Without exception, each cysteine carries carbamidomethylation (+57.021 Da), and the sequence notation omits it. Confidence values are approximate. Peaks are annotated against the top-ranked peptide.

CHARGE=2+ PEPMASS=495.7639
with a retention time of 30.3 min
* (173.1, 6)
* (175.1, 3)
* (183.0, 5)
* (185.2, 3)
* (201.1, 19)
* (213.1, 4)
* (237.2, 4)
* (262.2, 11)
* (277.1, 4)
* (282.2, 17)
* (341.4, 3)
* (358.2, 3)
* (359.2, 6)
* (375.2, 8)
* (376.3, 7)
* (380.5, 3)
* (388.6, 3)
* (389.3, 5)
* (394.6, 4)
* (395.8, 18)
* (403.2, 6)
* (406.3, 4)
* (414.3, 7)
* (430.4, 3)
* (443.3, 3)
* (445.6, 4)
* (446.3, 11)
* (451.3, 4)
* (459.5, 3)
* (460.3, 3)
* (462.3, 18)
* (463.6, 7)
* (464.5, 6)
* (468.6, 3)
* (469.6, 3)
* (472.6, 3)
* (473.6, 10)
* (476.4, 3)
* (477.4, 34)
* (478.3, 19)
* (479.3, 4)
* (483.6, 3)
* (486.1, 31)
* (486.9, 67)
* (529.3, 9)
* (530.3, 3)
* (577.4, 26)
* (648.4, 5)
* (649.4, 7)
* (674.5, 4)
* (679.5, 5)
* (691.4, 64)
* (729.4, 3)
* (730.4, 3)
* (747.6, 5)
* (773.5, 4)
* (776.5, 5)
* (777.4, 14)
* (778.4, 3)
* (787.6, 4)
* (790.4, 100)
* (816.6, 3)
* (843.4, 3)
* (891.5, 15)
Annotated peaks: 175.1 y1; 262.2 y2; 375.2 y3; 462.3 y4; 577.4 y5; 691.4 y6; 790.4 y7; 395.8 y7^2+; 891.5 y8; 446.3 y8^2+; 201.1 b2; 414.3 b4; 529.3 b5; 729.4 b7; 816.6 b8; 358.2 y3-NH3; 773.5 y7-NH3; 183.0 b2-H2O; 282.2 b3-H2O; 486.9 p-H2O^2+; 530.3 b5 iso1
Sequences that fit:
1. VTVNDSISR (very strong, 99%)
PTMs: none
Monoisotopic mass: 989.5142 Da
Cleavages seen: 8 of 8
Protein: Pyruvate kinase (pyk, P80885)
Organism: Bacillus subtilis
Order not shown by the fragments: none

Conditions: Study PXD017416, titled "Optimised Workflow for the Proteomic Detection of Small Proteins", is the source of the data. Organism of origin: Bacillus subtilis subsp. subtilis str. 168. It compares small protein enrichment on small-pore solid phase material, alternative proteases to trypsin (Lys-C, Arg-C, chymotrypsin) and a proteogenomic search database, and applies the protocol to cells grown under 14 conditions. Sample conditions: strain: 168 trp+; material: cells; extract: trypsin digest; method: LTQ Orbitrap Elite, CID. Digestion was done with trypsin. Method used for fragmentation: CID. Expect fragment mass errors of up to 0.5 m/z.